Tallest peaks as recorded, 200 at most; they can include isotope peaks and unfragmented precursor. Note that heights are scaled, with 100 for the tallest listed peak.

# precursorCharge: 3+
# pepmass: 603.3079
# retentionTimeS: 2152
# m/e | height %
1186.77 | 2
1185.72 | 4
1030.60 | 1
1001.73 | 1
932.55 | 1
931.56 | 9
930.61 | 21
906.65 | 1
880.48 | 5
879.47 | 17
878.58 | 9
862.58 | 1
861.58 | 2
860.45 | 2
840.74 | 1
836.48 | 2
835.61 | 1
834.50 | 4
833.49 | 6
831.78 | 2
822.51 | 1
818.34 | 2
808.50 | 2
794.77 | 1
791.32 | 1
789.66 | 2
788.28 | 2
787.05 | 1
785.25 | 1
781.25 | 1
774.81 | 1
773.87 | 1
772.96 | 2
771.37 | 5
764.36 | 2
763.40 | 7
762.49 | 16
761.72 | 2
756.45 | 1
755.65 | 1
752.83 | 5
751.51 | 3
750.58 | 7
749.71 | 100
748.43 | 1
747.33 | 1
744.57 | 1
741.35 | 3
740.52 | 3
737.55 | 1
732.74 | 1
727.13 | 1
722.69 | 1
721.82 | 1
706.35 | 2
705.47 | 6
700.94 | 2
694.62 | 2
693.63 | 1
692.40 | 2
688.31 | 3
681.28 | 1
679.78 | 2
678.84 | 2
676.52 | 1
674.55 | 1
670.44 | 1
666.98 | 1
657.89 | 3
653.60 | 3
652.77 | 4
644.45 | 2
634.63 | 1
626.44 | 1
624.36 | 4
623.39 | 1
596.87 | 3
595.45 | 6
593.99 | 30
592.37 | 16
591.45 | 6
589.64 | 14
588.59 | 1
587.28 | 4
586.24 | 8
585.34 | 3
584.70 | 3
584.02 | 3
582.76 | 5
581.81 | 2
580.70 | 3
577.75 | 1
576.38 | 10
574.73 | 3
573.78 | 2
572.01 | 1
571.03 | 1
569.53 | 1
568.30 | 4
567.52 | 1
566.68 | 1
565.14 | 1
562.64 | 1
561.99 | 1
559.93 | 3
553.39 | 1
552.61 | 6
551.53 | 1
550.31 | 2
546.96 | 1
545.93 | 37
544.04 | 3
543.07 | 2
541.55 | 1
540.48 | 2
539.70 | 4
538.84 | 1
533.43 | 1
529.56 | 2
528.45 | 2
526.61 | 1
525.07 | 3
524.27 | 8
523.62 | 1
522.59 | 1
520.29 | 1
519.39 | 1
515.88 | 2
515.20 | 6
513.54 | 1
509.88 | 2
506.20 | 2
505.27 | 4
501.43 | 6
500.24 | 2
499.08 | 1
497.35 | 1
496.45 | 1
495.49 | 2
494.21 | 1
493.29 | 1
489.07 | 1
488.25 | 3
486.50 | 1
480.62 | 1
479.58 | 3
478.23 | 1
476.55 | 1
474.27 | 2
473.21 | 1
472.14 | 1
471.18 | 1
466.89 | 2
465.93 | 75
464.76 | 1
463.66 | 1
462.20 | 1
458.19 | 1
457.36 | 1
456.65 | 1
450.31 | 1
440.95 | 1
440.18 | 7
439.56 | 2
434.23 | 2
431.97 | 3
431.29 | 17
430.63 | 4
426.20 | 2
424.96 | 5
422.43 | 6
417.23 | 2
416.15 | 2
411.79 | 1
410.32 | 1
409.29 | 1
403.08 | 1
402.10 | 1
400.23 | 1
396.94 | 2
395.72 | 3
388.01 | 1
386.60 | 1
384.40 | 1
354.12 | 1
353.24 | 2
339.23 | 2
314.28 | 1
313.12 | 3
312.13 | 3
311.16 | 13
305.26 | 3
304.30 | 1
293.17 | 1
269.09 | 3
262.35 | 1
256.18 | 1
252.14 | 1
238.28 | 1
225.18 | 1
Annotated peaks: y3 +SAK 305.26, y5 +AE 505.27, y6 +S 592.37, y7 +I 705.47, y8 +G 762.49, y9 +A 833.49, y10 +P 930.61, y10^2 465.93, y11^2 +A 501.43, y13 +PS 1185.72, y15^2 +SK 700.94, y16^2 +P 749.71, y17^3 +H 545.93, b2 +(ac)-MH 311.16, b8 878.58, b8-18 860.45, y5 iso1 506.20, y7 iso1 706.35, y8 iso1 763.40, y9 iso1 834.50, y10 iso1 931.56, y13 iso1 1186.77
Match: (ac)-MHPSKPSAPAGISAESAK
Conf.: 99%
Chemical formula: C77H126N22O26S | Precursor error: +4.7 ppm | Explained intensity: 45% | Bond coverage: 12 of 17

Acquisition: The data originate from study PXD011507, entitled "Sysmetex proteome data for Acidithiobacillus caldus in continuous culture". Biological source: Acidithiobacillus caldus. The sample: strain: DSM 8584; genome: GCF_000175575.2; setting: axenic continuous culture, 38 °C; medium: Mackintosh basal salt medium with 5 mM potassium tetrathionate, pH 2.0. Protease: trypsin. Instrument: LTQ Orbitrap Elite (fragmentation by CID). Low-resolution MS/MS; allow 0.5 m/z on fragment masses.